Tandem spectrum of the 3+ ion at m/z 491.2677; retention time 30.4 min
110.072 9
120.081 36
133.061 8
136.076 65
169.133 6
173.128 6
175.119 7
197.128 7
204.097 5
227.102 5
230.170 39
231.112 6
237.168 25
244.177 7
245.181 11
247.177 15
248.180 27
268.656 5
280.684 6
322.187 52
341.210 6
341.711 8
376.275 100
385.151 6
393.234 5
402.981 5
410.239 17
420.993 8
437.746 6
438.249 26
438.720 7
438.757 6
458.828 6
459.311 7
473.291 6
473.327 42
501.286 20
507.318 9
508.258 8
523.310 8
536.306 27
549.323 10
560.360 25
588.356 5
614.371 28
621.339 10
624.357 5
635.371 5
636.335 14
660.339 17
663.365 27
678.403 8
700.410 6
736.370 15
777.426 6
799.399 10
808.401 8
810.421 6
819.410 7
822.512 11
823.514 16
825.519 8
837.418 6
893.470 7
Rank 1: (+229.16)-YDLDTVC(+57.02)K(+229.16)
Probability correct: 0.99
Modified residues: a TMT 6/10/11-plex tag on the N-terminus, carbamidomethylation on C7 and a TMT 6/10/11-plex tag on K8
Monoisotopic mass: 1470.7794 Da
Explained intensity: 31%
Bond coverage: 7 of 7
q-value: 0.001
Protein match: Formate dehydrogenase-N subunit alpha (fdnG, A0A6P1ZH23)
Protein's organism: Oceanidesulfovibrio marinus
Precursor neutral mass: 1470.781 Da
Peak annotations: 376.275 y1, 536.306 y2, 268.656 y2(2+), 635.371 y3, 393.234 b1, 508.258 b2, 621.339 b3, 736.370 b4, 837.418 b5, 819.410 b5-H2O, 136.076 immonium Y, 230.170 whole tag

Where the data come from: The specimen is from Oceanidesulfovibrio marinus. Experimental condition: run type: fraction series; strain: CS1; material: cells. The digestion used trypsin. Acquisition details: instrument Q Exactive Plus, fragmentation HCD.